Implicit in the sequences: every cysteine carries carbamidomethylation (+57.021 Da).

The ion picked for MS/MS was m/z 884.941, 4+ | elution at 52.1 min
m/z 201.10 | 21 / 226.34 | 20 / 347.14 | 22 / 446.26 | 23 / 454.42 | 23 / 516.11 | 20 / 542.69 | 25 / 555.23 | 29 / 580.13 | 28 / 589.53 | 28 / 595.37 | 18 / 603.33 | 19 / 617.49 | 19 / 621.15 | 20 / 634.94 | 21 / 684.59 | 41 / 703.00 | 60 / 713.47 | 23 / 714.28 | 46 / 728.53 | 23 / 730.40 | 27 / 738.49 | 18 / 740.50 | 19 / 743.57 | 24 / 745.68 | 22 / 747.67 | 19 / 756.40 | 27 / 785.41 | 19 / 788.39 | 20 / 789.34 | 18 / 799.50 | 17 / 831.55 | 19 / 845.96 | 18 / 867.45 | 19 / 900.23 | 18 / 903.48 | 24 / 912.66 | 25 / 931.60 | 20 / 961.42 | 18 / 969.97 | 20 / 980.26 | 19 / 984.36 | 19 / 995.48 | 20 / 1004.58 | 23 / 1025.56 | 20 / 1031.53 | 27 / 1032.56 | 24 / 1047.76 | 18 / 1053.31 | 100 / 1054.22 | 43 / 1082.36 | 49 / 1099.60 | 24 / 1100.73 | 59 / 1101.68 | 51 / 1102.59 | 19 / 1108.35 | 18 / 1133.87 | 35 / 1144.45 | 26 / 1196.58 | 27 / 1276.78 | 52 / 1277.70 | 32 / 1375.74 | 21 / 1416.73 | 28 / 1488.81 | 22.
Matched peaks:
  745.68 y6
  931.60 y8 +VS
  1276.78 y11 +TED
  1375.74 y12 +V
  1488.81 y13 +L
  1004.58 y17++
  1053.31 y18++ +P
  756.40 b7
  903.48 b8 +M(ox)
  1031.53 b9 +Q
  738.49 b7-H2O
  728.53 y6-NH3 or a7
  1277.70 y11 isotope
Peptide candidates:
1. ELVDDLAM(ox)QVAACPQVEYLVTEDVSEEIVKK - probable
Molecular formula: C153H250N36O55S2
Monoisotopic mass: 3535.7314 Da
Matched intensity: 24%
Cleavages seen: 10 of 30
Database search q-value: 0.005
Neutral mass: 3535.735 Da
Stretches of unproven order: E1-A7, V10-C13, Q15-Y18, T21-D23, V24-S25, E26-K31

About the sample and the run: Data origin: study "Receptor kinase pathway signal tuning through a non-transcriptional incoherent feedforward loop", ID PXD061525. The sample analysed here came from Arabidopsis thaliana. Proteins were cut into peptides with trypsin. These spectra were measured on Orbitrap Fusion. Fragment m/z values are accurate only to about 0.5.